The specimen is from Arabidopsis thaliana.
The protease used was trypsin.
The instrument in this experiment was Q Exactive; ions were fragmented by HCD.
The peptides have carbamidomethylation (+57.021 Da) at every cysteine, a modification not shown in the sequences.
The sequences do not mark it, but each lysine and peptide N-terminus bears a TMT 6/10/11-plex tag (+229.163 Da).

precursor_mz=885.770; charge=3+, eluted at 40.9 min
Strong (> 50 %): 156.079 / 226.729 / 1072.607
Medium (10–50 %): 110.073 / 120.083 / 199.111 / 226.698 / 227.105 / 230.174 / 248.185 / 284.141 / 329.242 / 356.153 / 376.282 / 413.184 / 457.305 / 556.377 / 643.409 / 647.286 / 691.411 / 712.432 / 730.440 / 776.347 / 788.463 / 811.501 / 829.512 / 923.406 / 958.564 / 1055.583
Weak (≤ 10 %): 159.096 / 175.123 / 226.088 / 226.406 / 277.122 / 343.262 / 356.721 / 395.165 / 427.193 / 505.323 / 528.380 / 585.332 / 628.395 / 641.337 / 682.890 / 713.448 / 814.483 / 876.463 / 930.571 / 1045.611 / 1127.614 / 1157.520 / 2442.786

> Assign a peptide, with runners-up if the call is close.
#1 VQVSSVENPEEASFFESFEGAH | 99%

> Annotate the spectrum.
110.073 imm H, 120.083 imm F, 156.079 y1, 199.111 internal PE-28, 227.105 internal PE, 230.174 cleaved tag, 277.122 internal FE, 284.141 y3, 329.242 b1, 356.153 internal PEE, 413.184 y4, 427.193 internal PEEA, 457.305 b2, 528.380 a3, 556.377 b3, 643.409 b4, 647.286 y6, 712.432 b5-18, 730.440 b5, 776.347 y7, 811.501 b6-18, 829.512 b6, 923.406 y8, 930.571 a7, 958.564 b7, 1055.583 b8-17, 1072.607 b8, 1157.520 y10

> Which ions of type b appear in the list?
b1, b2, b3, b4, b5, b6, b7 and b8.